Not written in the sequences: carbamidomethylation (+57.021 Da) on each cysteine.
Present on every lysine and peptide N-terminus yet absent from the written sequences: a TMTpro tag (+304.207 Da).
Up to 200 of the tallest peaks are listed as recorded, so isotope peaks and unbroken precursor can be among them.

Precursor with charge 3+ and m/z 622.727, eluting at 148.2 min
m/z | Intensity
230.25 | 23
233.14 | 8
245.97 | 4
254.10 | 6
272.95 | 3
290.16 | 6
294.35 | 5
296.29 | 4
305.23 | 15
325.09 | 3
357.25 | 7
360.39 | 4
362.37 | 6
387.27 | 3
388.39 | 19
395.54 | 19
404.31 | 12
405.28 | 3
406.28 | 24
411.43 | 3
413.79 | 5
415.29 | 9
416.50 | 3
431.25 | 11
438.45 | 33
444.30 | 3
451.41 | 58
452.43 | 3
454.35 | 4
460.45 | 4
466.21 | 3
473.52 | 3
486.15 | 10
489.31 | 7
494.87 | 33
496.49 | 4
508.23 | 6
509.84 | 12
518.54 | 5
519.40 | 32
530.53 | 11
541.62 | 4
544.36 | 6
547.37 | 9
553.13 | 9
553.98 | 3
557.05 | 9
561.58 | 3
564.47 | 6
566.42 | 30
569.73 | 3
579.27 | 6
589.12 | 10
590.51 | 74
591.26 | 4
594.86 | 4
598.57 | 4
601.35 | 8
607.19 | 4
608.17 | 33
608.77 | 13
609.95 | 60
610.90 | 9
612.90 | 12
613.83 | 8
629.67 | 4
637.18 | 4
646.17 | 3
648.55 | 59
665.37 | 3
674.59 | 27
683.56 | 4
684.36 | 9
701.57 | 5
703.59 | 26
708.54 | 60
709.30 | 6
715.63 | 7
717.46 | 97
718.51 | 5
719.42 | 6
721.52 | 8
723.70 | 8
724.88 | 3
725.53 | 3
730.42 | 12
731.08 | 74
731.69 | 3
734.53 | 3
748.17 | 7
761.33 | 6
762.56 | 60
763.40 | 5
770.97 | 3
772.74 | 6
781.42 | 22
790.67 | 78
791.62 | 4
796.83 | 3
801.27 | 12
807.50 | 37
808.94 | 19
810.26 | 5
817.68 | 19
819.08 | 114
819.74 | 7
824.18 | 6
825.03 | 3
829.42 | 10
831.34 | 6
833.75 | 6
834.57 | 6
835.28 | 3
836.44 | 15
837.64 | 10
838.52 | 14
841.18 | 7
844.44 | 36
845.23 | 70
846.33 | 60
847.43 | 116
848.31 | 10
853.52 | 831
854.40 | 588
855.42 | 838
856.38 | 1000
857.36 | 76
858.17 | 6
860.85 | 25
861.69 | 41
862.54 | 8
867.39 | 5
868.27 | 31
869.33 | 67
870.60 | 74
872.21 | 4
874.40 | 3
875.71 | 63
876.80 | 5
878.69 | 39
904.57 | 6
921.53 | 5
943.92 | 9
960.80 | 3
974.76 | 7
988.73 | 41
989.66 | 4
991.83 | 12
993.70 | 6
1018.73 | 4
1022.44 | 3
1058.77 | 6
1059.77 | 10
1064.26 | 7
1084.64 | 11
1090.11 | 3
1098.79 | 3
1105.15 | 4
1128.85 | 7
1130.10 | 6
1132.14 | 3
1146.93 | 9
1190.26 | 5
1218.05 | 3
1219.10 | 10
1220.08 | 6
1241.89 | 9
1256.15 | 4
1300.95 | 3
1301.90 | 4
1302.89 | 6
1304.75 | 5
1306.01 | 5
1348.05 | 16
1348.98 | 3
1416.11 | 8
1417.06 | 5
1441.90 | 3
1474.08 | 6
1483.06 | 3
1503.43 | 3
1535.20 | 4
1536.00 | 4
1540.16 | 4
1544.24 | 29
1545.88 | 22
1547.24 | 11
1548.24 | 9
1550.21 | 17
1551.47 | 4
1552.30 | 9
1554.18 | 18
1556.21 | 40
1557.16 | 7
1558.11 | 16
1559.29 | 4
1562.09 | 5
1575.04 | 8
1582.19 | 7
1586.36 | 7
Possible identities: {"TLENLLASIRK": 0.90}
Formula: C71[13C]14H150N18[15N]4O23
Theoretical neutral mass: 1865.1595 Da
Explained intensity: 15%
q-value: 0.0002
Protein: Coiled-coil and C2 domain-containing protein 1A (CC2D1A, Q6P1N0)
Position in protein: 172-182
Organism: Homo sapiens
Observed mass: 1865.159 Da
Order taken from the database: S8-R10
Interpreted peaks: 406.28: b1; 438.45: b5^2; 451.41: y1; 452.43: y1 isotope; 494.87: b6^2; 519.40: b2; 590.51: y2-17; 609.95: y8^2; 648.55: b3; 674.59: y9^2; 703.59: y3-17; 708.54: b10^2; 731.08: y10^2; 762.56: b4; 763.40: b4 isotope; 790.67: y4-17; 791.62: y4-17 isotope; 807.50: y4; 861.69: y5-17; 862.54: y5-17 isotope; 875.71: b5; 876.80: b5 isotope; 878.69: y5; 988.73: b6; 989.66: b6 isotope

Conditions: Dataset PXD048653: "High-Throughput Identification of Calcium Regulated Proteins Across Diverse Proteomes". Source organism: Homo sapiens. Sample conditions: strain: HEK293T; material: cell lysate, soluble fraction after heating; treatment: thermal gradient 42-62 °C (PISA). enzyme=trypsin. Which instrument and fragmentation? Orbitrap Eclipse and CID. Fragment masses are of low resolution, good to about 0.5 m/z.